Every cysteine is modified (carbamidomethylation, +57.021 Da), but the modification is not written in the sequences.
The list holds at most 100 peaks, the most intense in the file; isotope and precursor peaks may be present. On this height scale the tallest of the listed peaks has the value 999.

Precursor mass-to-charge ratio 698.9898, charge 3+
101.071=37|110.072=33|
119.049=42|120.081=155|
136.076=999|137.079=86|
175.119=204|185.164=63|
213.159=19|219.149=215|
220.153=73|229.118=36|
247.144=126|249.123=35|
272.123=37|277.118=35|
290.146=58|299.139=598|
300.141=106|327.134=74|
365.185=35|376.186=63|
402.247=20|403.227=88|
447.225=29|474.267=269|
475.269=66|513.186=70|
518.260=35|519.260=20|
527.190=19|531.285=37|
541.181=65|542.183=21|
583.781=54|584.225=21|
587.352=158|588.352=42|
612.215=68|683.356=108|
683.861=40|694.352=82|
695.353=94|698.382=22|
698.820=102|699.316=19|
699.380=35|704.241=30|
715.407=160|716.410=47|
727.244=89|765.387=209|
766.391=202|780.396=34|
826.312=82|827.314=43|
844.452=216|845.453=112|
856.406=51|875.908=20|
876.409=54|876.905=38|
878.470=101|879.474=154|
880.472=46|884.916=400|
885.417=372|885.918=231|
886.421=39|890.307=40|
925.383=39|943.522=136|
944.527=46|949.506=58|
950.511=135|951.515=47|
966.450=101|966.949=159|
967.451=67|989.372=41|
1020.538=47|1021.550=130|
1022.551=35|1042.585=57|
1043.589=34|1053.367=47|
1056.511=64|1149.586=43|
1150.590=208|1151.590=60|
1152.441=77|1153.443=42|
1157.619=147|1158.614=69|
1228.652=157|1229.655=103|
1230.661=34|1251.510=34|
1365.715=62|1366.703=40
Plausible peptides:
1. YYGGCEHVDVAEQLAIDR (medium)
2. YYGGCEHVDAVEQLAIDR (very low)
Observed mass: 2093.948 Da
Explained peaks (best match): Y immonium at 136.076, a2 at 299.139, y16 2+ at 884.916, y16 2+ M+1 at 885.417, y4 at 474.267, y16 2+ M+2 at 885.918, y7 at 844.452, y1 at 175.119, y6 at 715.407, y17 2+ M+1 at 966.949, y5 at 587.352, y11 at 1228.652, y7 M+1 at 845.453, y12 2+ at 683.356, a2 M+1 at 300.141, y11 M+1 at 1229.655, y17 2+ at 966.450, y3 at 403.227, Y immonium M+1 at 137.079, b2 at 327.134, y17 2+ M+2 at 967.451, y4 M+1 at 475.269, y12 at 1365.715, y2 at 290.146, y16-NH3 2+ at 876.409, y15 2+ at 856.406, y6 M+1 at 716.410, y5 M+1 at 588.352, y12 2+ M+1 at 683.861, y16 2+ M+3 at 886.421, y16-NH3 2+ M+1 at 876.905, Q immonium at 101.071, ID internal at 229.118, b11 at 1251.510, y11 M+2 at 1230.661, H immonium at 110.072, y16-H2O 2+ at 875.908

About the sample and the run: Sample details: organism: microbial mat metagenome (Epsilon- and Gammaproteobacteria); material: filamentous microbial biofilm; setting: shallow-water marine gas vent, about 3 m depth; extract: total protein, Laemmli buffer and urea, in-gel trypsin digest; method: label-free nanoLC-MS/MS, C18, Q Exactive HF, data-dependent acquisition. The digestion used trypsin.